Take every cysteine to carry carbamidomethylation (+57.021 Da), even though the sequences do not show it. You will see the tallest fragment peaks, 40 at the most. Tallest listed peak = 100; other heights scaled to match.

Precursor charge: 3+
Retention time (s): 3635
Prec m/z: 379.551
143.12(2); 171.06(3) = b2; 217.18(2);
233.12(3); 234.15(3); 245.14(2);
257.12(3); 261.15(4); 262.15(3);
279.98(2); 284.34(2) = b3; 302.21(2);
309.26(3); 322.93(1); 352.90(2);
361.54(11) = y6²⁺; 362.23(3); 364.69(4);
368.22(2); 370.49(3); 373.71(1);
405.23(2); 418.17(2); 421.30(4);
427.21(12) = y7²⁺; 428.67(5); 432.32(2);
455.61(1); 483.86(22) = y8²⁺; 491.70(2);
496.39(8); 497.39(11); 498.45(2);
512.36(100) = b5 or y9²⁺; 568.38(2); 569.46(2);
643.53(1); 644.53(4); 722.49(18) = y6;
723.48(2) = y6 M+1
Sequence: IGIMPGYIHK[Label:13C(6)15N(2)]
Certainty: 0.99
Lower-ranked matches: none in contention
Modifications: a heavy SILAC label on K10; Monoisotopic mass: 1135.6303 Da; Bonds covered: 3 of 9; Organism: Staphylococcus aureus; Neutral mass: 1135.631 Da; Residues whose order the peaks leave open: I1-G2, P5-K10

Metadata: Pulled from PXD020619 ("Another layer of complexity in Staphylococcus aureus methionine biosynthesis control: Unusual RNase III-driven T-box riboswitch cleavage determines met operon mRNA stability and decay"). The sample material stems from Staphylococcus aureus subsp. aureus str. Newman. Proteolysis was carried out with trypsin. Fragmentation | CID. Fragment m/z values are accurate only to about 0.5.